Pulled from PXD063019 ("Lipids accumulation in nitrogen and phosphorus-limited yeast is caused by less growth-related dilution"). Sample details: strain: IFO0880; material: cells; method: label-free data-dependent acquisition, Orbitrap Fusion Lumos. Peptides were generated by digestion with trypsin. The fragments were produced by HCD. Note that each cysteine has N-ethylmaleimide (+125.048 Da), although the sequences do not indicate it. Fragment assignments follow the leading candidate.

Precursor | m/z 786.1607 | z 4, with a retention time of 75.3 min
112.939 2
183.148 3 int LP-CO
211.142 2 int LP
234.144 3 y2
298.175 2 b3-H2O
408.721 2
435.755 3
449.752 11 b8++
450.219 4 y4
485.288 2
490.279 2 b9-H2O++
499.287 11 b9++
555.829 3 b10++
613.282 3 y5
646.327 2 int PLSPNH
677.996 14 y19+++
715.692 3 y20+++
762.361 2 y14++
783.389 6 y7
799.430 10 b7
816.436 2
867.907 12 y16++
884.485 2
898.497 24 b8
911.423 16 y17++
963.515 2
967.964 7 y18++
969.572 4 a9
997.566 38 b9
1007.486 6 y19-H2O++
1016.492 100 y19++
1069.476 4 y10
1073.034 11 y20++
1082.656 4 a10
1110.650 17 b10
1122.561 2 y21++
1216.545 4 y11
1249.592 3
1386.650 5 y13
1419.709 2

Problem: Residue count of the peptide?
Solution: It contains 29 residues.

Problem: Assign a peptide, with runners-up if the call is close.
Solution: LTTRPTEVVLPLSPNHGLFGNDGLYSESK (near certain, 99%)

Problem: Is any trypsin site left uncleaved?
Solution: No missed sites.

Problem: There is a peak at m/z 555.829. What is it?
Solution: m/z 555.829: b10++, the first 10 residues (LTTRPTEVVL), charge 2+.

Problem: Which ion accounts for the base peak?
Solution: The annotation at m/z 1016.492 is y19++, which stands for the last 19 residues (PLSPNHGLFGNDGLYSESK), charge 2+.